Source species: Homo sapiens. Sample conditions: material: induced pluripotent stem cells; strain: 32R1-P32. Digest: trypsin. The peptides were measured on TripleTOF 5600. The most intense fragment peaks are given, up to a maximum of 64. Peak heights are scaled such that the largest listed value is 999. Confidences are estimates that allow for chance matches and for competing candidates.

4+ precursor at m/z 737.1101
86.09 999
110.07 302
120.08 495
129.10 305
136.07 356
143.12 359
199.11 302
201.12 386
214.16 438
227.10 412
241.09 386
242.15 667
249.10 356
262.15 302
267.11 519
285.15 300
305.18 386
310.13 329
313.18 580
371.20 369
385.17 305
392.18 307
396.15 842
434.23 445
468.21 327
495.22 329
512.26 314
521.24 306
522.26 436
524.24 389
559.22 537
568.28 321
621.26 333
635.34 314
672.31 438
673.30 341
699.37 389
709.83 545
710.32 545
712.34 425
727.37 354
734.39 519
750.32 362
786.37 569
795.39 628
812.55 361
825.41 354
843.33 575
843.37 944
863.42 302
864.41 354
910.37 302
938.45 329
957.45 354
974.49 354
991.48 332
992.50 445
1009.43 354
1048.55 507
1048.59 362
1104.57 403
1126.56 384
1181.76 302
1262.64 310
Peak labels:
86.09	immonium L/I
110.07	immonium H
136.07	immonium Y
249.10	b2-H2O
267.11	b2
305.18	y3
371.20	internal-LQE
396.15	b3
434.23	y4
559.22	b4
672.31	b5
727.37	b13 2+
734.39	y7
786.37	y15-H2O 2+
795.39	y15 2+
843.37	b7
863.42	y8
938.45	b8-H2O
991.48	y9
1104.57	y10
1262.64	y12
Likeliest peptide: EHEYLGNLSTVLPTEGTLQENVSEASK
Confidence: 0.99
Other contenders: nothing close
Elemental formula: C126H201N33O48
Theoretical neutral mass: 2944.4302 Da
Error: -6.4 ppm
Explained intensity: 38%
Backbone bonds with an ion: 14 of 26
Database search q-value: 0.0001
Species: Homo sapiens
Precursor neutral mass: 2944.411 Da
Residues whose order the peaks leave open: E1-H2, G6-N7, L8-L12, T14-E15, G16-T17, N21-S23, A25-K27